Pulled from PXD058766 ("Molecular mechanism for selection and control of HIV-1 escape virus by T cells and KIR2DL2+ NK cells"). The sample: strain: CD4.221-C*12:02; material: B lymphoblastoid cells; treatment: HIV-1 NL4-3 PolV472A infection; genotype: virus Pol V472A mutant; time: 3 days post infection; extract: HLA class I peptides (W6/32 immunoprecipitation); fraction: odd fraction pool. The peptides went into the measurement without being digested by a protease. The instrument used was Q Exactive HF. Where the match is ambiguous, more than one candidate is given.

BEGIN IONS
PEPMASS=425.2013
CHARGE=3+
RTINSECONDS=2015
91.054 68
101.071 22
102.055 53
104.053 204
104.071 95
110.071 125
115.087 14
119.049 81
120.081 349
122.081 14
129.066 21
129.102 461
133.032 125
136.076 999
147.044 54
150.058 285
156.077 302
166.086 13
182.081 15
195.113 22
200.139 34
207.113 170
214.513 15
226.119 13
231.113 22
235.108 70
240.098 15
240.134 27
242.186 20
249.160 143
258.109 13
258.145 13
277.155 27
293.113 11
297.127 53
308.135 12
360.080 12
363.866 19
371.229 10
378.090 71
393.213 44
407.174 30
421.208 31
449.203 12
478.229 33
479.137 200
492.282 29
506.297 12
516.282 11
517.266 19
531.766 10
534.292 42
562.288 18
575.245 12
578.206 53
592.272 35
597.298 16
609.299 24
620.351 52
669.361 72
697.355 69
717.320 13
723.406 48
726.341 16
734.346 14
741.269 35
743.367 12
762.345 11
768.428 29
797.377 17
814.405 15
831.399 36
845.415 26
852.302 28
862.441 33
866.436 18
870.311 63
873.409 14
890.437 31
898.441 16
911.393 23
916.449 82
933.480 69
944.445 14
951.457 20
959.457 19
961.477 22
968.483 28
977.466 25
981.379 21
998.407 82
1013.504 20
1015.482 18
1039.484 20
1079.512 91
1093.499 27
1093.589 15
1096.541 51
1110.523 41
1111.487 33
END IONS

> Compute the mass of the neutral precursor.
Applying (m/z − 1.00728) × 3 yields 1272.582 Da.

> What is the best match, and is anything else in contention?
YAKDNKEQFM, secure, 99%

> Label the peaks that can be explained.
101.071 imm Q, 102.055 imm E, 104.053 imm M, 120.081 imm F, 136.076 imm Y, 150.058 y1+, 207.113 a2+, 235.108 b2+, 297.127 y2+, 407.174 y3-H2O+, 478.229 b4+, 575.245 b5-NH3+, 592.272 b5+, 831.399 b7-H2O+, 911.393 y7+, 959.457 b8-H2O+, 977.466 b8+, 1039.484 y8+, 1093.499 y9-NH3+, 1110.523 y9+

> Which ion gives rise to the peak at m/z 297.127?
The m/z 297.127 peak is y2+, meaning the last 2 residues (FM), charge 1+.

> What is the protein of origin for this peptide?
RWD domain-containing protein 4 (RWDD4, Q6NW29, Homo sapiens), residues 103 to 112.

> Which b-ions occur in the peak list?
b2, b4, b5 and b8.

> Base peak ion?
For m/z 136.076, the assignment is imm Y: the immonium ion of tyrosine.